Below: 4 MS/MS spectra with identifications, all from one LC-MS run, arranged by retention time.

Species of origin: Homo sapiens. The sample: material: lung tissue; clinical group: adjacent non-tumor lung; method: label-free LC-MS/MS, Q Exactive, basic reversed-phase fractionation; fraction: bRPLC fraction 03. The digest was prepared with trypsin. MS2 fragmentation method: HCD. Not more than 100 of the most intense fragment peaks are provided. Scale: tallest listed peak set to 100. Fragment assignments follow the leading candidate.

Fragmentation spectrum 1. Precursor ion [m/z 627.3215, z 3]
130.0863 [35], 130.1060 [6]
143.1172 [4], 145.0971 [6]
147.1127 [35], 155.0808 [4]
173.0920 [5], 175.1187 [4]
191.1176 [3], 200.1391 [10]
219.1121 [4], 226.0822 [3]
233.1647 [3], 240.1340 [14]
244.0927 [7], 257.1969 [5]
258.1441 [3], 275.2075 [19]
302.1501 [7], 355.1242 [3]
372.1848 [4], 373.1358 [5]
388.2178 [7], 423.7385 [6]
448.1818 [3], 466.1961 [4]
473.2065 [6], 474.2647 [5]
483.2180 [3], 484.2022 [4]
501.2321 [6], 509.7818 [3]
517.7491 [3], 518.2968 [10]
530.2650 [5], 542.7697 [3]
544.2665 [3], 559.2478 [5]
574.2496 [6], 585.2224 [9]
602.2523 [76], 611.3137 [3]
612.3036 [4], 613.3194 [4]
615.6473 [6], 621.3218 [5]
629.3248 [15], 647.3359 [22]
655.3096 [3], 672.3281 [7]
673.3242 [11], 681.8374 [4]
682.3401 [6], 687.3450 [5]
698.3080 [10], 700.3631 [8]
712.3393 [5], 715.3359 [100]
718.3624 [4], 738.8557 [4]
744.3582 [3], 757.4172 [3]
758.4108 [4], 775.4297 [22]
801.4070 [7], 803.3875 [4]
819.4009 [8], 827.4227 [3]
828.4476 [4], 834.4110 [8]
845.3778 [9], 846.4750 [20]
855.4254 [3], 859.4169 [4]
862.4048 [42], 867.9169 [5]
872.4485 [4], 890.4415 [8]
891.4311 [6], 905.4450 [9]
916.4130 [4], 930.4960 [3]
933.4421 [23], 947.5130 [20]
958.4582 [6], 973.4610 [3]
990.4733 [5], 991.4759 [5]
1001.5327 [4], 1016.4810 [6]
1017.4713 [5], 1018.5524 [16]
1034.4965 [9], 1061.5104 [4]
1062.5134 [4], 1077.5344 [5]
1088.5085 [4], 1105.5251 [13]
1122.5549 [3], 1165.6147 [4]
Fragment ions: y_1 = 147.11 | y_2 = 275.21 | y_4 = 518.30 | y_5 = 647.34 | y_6 = 775.43 | y_6++ = 388.22 | y_7 = 846.48 | y_7++ = 423.74 | y_8 = 947.51 | y_8++ = 474.26 | y_9 = 1018.55 | y_9++ = 509.78 | y_10 = 1165.61 | b_4 = 473.21 | b_5 = 602.25 | b_6 = 715.34 | b_7 = 862.40 | b_8 = 933.44 | b_9 = 1034.50 | b_9++ = 517.75 | b_10 = 1105.53 | b_12++ = 681.84 | b_13++ = 738.86 | b_14++ = 803.39 | y_1-NH3 = 130.09 | y_2-H2O = 257.20 | y_5-H2O = 629.32 | y_6-H2O = 757.42 | y_6-NH3 = 758.41 | y_7-H2O = 828.45 | y_8-NH3 = 930.50 | y_9-NH3 = 1001.53 | b_5-NH3 = 585.22 | b_6-NH3 = 698.31 | b_7-NH3 = 845.38 | b_8-NH3 = 916.41 | b_9-H2O = 1016.48 | b_9-NH3 = 1017.47 | b_10-NH3 = 1088.51 | b_10-H2O++ = 544.27 | b_12-NH3++ = 673.32 | a_6 = 687.35 | a_7 = 834.41 | a_8 = 905.45 | a_10 = 1077.53 | precursor-H2O+++ = 621.32 | internal-AT-CO = 145.10 | internal-AT-H2O = 155.08 | internal-AT = 173.09 | internal-FA-CO = 191.12 | internal-AK = 200.14 | internal-FA = 219.11 | internal-EN-H2O = 226.08 | internal-KE-H2O = 240.13 | internal-EN = 244.09 | internal-KE = 258.14 | internal-ENE-H2O = 355.12 | internal-KEN = 372.18 | internal-ENE = 373.14 | internal-KENE = 501.23 | b_12++ M+1 = 682.34
ID: [Carbamyl]-ASRDEIFATAKENEKK
Assignment confidence: 0.99
From protein: Myosin-11 (MYH11, P35749)
Protein positions: 1666-1681
Measured neutral mass: 1878.943 Da
Residues whose order the peaks leave open: A1-D4

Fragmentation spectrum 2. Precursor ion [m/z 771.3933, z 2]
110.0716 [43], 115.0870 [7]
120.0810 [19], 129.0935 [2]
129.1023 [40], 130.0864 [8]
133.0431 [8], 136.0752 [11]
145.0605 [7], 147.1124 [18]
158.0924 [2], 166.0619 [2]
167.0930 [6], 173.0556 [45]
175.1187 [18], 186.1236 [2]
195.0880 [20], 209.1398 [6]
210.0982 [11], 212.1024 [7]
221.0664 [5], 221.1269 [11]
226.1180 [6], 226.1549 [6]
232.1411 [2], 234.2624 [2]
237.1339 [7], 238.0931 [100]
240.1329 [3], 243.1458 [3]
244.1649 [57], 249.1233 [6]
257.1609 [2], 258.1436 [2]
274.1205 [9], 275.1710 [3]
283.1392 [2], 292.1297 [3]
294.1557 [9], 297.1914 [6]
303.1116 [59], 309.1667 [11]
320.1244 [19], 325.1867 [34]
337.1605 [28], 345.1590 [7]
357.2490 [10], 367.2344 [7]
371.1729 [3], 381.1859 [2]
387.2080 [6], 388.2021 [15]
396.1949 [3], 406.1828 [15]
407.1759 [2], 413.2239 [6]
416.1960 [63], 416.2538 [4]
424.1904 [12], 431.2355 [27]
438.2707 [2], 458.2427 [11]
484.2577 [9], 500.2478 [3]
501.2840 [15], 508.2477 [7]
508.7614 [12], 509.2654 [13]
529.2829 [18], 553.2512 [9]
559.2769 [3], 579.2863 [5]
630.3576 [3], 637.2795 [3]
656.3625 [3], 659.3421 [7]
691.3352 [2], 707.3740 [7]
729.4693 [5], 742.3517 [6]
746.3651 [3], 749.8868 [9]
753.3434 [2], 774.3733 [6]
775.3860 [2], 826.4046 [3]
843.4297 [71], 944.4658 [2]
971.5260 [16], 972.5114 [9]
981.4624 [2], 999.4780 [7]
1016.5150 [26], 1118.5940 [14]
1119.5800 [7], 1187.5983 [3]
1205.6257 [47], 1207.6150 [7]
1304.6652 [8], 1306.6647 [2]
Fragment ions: y_1 = 175.12 | y_3 = 431.24 | y_5 = 659.34 | y_7 = 843.43 | y_8 = 971.53 | y_9 = 1118.59 | y_10 = 1205.63 | b_2 = 238.09 | b_3 = 337.16 | b_4 = 424.19 | y_1-NH3 = 158.09 | y_3-H2O = 413.22 | y_7-NH3 = 826.40 | b_4-H2O = 406.18 | b_5-H2O = 553.25 | a_2 = 210.10 | a_3 = 309.17 | Imm-H = 110.07 | Imm-F = 120.08
ID: [Carbamyl]-GHVSFKPSLDQQR
Assignment confidence: 0.99
From protein: Inter-alpha-trypsin inhibitor heavy chain H3 (ITIH3, Q06033)
Protein positions: 222-234
Measured neutral mass: 1540.772 Da
Residues whose order the peaks leave open: G1-H2, P7-S8, L9-D10

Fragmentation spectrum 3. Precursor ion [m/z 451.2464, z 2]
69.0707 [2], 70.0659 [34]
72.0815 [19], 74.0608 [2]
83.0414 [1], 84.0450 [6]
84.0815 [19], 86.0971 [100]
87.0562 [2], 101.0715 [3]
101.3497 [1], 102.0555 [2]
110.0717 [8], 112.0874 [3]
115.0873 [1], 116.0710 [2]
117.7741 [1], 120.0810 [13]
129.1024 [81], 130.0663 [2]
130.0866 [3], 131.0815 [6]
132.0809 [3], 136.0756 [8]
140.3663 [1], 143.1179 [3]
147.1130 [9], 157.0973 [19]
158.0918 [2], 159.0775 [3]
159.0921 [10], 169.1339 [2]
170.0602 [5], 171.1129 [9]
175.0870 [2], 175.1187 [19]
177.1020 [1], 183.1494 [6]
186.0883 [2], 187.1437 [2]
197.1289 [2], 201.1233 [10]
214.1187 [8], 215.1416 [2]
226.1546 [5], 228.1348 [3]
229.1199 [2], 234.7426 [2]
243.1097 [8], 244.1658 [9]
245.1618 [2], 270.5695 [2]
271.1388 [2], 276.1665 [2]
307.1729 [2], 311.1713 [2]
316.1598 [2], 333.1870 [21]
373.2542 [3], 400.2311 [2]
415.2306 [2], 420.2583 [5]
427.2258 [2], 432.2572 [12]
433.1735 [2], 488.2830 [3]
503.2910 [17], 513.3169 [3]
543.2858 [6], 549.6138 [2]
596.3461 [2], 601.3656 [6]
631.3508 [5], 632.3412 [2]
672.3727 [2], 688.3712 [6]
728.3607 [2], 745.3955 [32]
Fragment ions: y_1 = 175.12 | y_2 = 276.17 | y_3 = 333.19 | y_4 = 432.26 | y_5 = 503.29 | y_6 = 631.35 | y_7 = 688.37 | y_8 = 745.40 | b_1 = 157.10 | b_2 = 214.12 | b_3 = 271.14 | y_1-NH3 = 158.09 | y_3-NH3 = 316.16 | y_4-NH3 = 415.23 | y_6-H2O++ = 307.17 | y_8-NH3 = 728.36 | a_1 = 129.10 | internal-GT-CO = 131.08 | internal-AV-CO = 143.12 | internal-GT = 159.08 | internal-AV = 171.11 | internal-GQ = 186.09 | internal-AVG = 228.13 | internal-GGQ = 243.11 | Imm-V = 72.08 | Imm-T = 74.06 | Imm-Q-NH3 = 84.05 | Imm-L/I = 86.10 | Imm-Q = 101.07 | Imm-R-NH3 = 112.09
ID: [Carbamyl]-LGGQAVGTR
Assignment confidence: 0.99
From protein: Laminin subunit alpha-5 (LAMA5, O15230)
Protein positions: 2250-2258
Measured neutral mass: 900.478 Da
Residues whose order the peaks leave open: none

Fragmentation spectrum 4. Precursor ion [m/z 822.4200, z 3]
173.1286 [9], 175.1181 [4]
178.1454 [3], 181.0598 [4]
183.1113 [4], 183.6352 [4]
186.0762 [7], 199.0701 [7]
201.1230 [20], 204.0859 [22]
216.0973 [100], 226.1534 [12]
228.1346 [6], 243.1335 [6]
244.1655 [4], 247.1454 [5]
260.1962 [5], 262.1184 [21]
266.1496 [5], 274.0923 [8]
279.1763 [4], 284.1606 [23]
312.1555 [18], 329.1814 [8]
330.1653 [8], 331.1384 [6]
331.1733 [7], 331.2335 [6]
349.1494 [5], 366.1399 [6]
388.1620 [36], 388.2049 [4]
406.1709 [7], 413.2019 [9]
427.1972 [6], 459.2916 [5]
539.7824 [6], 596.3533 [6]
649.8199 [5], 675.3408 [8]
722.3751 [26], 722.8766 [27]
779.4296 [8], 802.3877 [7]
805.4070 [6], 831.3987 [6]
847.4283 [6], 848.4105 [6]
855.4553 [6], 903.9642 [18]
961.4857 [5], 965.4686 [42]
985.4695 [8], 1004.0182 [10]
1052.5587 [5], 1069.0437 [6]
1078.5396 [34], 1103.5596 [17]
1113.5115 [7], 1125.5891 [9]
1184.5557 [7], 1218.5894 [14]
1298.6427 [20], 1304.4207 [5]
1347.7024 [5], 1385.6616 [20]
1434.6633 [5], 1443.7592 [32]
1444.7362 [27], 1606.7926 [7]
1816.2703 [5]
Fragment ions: y_2 = 260.20 | y_3 = 331.23 | y_4 = 459.29 | y_5 = 596.35 | y_7 = 855.46 | y_9 = 1103.56 | y_10 = 1218.59 | y_12++ = 722.38 | y_13 = 1606.79 | y_14++ = 847.43 | y_15++ = 903.96 | y_17++ = 1004.02 | b_2 = 216.10 | b_3 = 329.18 | b_14++ = 805.41 | b_2-NH3 = 199.07 | b_3-NH3 = 312.16 | internal-LES = 330.17 | y_12++ M+1 = 722.88
ID: TNLESILSYPKDFTC[Carbamidomethyl]VHQALK as its M+1 isotope
Assignment confidence: 0.90
From protein: Plasma protease C1 inhibitor (SERPING1, P05155)
Protein positions: 191-211
Measured neutral mass: 2464.238 Da (M+1 peak)
Residues whose order the peaks leave open: T1-N2, S5-I6, P10-K11, F13-T14, C15-V16, L20-K21